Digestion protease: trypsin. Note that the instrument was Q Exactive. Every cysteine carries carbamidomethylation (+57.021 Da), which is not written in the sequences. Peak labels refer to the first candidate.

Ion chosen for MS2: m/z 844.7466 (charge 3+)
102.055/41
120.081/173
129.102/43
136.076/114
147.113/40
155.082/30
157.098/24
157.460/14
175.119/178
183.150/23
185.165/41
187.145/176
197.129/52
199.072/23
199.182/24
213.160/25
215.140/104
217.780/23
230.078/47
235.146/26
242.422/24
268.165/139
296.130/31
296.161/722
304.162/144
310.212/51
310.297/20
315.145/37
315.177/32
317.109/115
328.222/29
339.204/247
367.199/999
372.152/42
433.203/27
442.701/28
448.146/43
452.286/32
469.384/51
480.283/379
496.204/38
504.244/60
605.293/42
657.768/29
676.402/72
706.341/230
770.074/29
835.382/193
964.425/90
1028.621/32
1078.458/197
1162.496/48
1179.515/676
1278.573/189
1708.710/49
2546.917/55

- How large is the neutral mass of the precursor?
  2531.218 Da, which is the difference m/z − 1.00728 multiplied by 3.

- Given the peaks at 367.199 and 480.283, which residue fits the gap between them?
  The two peaks differ by 113.084; this matches leucine or isoleucine (L/I), residue mass 113.084.

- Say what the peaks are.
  [(367.199, "b4"), (296.161, "b3"), (1179.515, "y10"), (480.283, "b5"), (339.204, "a4"), (706.341, "y6"), (1078.458, "y9"), (835.382, "y7"), (1278.573, "y11"), (175.119, "y1"), (187.145, "internal LT-CO"), (304.162, "y2"), (268.165, "a3"), (317.109, "internal SDN"), (215.140, "internal LT"), (964.425, "y8"), (676.402, "b7-H2O"), (504.244, "y4"), (197.129, "internal LT-H2O"), (310.212, "internal LLT-H2O"), (1708.710, "y15-NH3"), (1162.496, "y10-NH3"), (230.078, "internal DN"), (605.293, "y5"), (102.055, "immonium E"), (452.286, "a5"), (155.082, "a2"), (328.222, "internal LLT"), (433.203, "y3")]

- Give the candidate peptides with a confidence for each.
  [Gln->pyro-Glu]-QALALLTISDNMVTNEETTAEER
ID confidence: confident
Could also be: none

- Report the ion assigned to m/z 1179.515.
  What appears at m/z 1179.515 is y10, namely the last 10 residues (TNEETTAEER), charge 1+.

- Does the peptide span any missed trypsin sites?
  Missed sites: 0.

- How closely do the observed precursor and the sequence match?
  From the calculated m/z, 844.7426, an error of +4.7 ppm follows.

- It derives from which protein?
  Uridine phosphorylase (HMPREF9195_00019, A0AA87NT45, Treponema medium), residues 194 to 216.